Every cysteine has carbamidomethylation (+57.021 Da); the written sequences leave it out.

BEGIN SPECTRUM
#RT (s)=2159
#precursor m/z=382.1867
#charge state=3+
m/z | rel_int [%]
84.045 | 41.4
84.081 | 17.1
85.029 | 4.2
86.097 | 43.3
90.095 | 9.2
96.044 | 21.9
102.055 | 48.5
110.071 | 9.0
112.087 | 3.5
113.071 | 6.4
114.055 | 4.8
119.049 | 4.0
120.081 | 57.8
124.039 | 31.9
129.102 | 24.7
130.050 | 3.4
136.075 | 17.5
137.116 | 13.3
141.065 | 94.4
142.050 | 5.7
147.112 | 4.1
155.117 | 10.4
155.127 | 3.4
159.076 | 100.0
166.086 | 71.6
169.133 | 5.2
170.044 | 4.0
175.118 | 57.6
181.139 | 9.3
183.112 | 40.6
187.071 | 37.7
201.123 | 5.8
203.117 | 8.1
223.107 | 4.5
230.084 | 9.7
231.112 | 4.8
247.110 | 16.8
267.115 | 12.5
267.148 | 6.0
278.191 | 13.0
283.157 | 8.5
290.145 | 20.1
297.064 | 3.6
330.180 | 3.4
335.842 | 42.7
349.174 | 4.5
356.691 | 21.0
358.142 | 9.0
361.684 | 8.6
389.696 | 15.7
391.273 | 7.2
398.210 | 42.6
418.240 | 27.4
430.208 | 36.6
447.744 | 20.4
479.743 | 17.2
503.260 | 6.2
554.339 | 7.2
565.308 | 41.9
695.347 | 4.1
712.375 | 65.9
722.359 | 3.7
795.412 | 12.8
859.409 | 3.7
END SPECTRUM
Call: GEVM(+15.99)FFKDR, probability 0.99
Modifications: oxidation on M4
Theoretical neutral mass: 1143.5383 Da
Precursor mass error: -0.0 ppm
Bonds covered: 7 of 8
From protein: Interstitial collagenase (MMP1, P03956)
Protein positions: 292-300
Species: Homo sapiens
Stretches of unproven order: G1-E2
Labelled peaks: 159.076 -> a2; 712.375 -> y5; 120.081 -> Imm-F; 175.118 -> y1; 102.055 -> Imm-E; 398.210 -> y6-CH4SO++; 565.308 -> y4; 84.045 -> Imm-E-H2O; 187.071 -> b2; 430.208 -> y6++; 418.240 -> y3; 356.691 -> y5++; 447.744 -> y7-CH4SO++; 290.145 -> y2; 479.743 -> y7++; 84.081 -> Imm-K-NH3; 795.412 -> y6-CH4SO; 283.157 -> y4++; 695.347 -> y5-NH3; 859.409 -> y6; 112.087 -> Imm-R-NH3

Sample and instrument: The sample was taken from Homo sapiens. The sample: strain: MDA-MB-231; material: conditioned medium (secretome); method: SILAC, Q Exactive. Proteins were cut into peptides with trypsin. Frag. method: HCD.